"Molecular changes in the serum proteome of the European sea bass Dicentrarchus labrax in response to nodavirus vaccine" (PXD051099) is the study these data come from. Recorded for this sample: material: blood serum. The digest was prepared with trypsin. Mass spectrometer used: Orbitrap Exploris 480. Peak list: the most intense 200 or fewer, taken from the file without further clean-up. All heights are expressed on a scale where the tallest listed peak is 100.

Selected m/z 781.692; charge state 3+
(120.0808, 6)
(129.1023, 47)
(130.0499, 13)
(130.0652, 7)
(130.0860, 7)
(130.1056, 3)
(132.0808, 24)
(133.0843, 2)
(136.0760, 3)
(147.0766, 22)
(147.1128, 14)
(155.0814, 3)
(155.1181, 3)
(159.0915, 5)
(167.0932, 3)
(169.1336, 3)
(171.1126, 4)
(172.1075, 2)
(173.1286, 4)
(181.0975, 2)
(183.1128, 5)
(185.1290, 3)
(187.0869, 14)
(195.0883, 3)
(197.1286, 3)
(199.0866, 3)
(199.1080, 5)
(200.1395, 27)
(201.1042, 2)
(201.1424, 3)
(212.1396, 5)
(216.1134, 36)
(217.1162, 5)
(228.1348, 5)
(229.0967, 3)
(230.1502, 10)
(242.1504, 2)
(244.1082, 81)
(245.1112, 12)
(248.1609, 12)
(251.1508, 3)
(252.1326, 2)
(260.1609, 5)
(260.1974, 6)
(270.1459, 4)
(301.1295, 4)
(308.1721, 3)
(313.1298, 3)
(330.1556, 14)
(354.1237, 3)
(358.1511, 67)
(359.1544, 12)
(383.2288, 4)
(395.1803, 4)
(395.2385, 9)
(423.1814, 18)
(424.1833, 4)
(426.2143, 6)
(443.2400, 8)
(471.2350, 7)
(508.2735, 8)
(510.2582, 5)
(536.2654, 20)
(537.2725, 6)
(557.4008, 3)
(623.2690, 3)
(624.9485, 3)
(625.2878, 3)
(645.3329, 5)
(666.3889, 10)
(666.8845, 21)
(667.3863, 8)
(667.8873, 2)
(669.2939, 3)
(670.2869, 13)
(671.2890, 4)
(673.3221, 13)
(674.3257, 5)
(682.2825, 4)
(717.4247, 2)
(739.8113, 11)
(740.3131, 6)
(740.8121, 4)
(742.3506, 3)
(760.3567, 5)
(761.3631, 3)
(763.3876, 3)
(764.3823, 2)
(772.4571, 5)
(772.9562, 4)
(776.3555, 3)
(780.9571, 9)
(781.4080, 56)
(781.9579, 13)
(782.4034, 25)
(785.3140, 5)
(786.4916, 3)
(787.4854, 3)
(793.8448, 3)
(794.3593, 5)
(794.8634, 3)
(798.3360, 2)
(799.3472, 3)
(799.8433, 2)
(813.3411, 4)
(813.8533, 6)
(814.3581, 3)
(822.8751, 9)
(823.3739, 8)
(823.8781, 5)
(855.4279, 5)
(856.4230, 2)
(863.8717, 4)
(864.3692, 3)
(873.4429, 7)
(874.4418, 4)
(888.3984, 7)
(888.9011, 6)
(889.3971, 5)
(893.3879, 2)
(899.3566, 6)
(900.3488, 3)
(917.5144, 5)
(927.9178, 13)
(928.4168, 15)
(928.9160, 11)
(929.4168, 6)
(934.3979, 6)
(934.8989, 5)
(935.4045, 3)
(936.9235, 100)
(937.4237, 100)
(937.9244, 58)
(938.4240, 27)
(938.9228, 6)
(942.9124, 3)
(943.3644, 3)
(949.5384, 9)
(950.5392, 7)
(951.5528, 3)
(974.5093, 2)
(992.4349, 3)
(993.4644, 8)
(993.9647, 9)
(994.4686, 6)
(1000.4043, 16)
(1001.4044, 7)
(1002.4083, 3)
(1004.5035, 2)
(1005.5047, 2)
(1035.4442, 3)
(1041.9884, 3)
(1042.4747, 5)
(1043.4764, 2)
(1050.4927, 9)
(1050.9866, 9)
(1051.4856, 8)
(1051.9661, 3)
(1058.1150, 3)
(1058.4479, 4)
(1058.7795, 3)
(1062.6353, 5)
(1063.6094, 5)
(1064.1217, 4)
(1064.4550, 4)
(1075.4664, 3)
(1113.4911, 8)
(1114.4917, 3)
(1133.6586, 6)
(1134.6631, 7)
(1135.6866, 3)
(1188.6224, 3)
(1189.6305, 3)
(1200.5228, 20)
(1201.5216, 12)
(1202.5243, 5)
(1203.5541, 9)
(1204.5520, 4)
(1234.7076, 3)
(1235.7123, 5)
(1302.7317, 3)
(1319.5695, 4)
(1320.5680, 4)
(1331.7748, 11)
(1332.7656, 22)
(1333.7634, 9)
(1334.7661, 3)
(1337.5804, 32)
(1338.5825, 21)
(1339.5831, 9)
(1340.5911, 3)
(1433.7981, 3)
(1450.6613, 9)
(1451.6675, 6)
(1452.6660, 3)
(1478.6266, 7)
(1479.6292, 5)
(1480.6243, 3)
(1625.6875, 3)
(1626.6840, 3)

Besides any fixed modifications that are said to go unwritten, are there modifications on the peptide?
Yes, carbamidomethylation on C16.

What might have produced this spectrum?
GWNIPMGHIHSITNDC[Carbamidomethyl]DFTK
Reliability: 0.99

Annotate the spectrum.
  120.0808 F immonium
  129.1023 y1-H2O
  130.0860 y1-NH3
  147.1128 y1
  159.0915 W immonium
  167.0932 internal GH-CO
  195.0883 internal GH
  200.1395 internal NI-CO
  201.1424 internal NI-CO M+1
  216.1134 a2
  217.1162 a2 M+1
  228.1348 internal NI
  230.1502 y2-H2O
  244.1082 b2
  245.1112 b2 M+1
  248.1609 y2
  251.1508 internal HI
  301.1295 internal WN
  308.1721 internal GHI
  330.1556 a3
  358.1511 b3
  359.1544 b3 M+1
  423.1814 internal PMGH
  424.1833 internal PMGH M+1
  443.2400 a4
  471.2350 b4
  510.2582 y4
  536.2654 internal PMGHI
  537.2725 internal PMGHI M+1
  669.2939 y11²⁺
  670.2869 y5
  671.2890 y5 M+1
  673.3221 internal PMGHIH
  674.3257 internal PMGHIH M+1
  785.3140 y6
  794.3593 y13²⁺
  794.8634 y13²⁺ M+1
  822.8751 y14²⁺
  823.3739 y14²⁺ M+1
  823.8781 y14²⁺ M+2
  888.3984 y15²⁺
  888.9011 y15²⁺ M+1
  889.3971 y15²⁺ M+2
  899.3566 y7
  927.9178 y16-H2O²⁺
  928.4168 y16-H2O²⁺ M+1
  928.9160 y16-H2O²⁺ M+2
  929.4168 y16-H2O²⁺ M+3
  936.9235 y16²⁺
  937.4237 y16²⁺ M+1
  937.9244 y16²⁺ M+2
  938.4240 y16²⁺ M+3
  993.4644 y17²⁺
  993.9647 y17²⁺ M+1
  994.4686 y17²⁺ M+2
  1000.4043 y8
  1001.4044 y8 M+1
  1002.4083 y8 M+2
  1050.4927 y18²⁺
  1050.9866 y18²⁺ M+1
  1051.4856 y18²⁺ M+2
  1113.4911 y9
  1114.4917 y9 M+1
  1200.5228 y10
  1201.5216 y10 M+1
  1202.5243 y10 M+2
  1319.5695 y11-H2O
  1320.5680 y11-H2O M+1
  1337.5804 y11
  1338.5825 y11 M+1
  1339.5831 y11 M+2
  1340.5911 y11 M+3
  1450.6613 y12
  1451.6675 y12 M+1
  1452.6660 y12 M+2

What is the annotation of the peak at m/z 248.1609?
The ion y2 gives the peak at m/z 248.1609; it corresponds to the last 2 residues (TK), charge 1+.

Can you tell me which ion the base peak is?
At m/z 936.9235 the ion is y16²⁺, which denotes the last 16 residues (PMGHIHSITNDCDFTK), charge 2+.

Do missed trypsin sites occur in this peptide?
No, none.